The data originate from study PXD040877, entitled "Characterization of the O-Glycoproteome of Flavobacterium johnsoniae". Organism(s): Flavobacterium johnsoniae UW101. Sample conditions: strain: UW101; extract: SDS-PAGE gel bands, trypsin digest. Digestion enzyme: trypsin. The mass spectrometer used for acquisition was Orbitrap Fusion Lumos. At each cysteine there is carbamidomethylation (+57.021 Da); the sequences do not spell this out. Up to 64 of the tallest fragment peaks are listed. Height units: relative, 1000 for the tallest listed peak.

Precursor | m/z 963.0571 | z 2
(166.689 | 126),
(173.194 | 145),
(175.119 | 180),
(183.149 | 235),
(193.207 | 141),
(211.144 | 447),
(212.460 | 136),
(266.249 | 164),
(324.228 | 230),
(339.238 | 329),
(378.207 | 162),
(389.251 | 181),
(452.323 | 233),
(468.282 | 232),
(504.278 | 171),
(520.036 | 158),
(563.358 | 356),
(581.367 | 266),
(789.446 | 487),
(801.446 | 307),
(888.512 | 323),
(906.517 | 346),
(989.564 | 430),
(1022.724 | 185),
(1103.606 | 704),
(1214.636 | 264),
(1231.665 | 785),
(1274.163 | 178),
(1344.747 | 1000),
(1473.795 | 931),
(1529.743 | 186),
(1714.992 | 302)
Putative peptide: IPLKEIQNTVSVVDITR
Chance of being right: 99%
Elemental formula: C85H149N23O27 | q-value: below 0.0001 | From protein: Uncharacterized protein (Fjoh_2059, A5FI83) | Position in protein: 2382-2398 | Species: Flavobacterium johnsoniae | Observed mass: 1924.100 Da | Residues whose order the peaks leave open: S11-V13, I15-T16
Fragment ions:
y1 175.12
a2 183.15
b2 211.14
b3 324.23
int. PLK 339.24
y3 389.25
b4 452.32
int. PLKE 468.28
y4 504.28
b5-H2O 563.36
b5 581.37
y7 789.45
y14++ 801.45
y8 888.51
y16++ 906.52
y9 989.56
y10 1103.61
y11-NH3 1214.64
y11 1231.67
y12 1344.75
y13 1473.80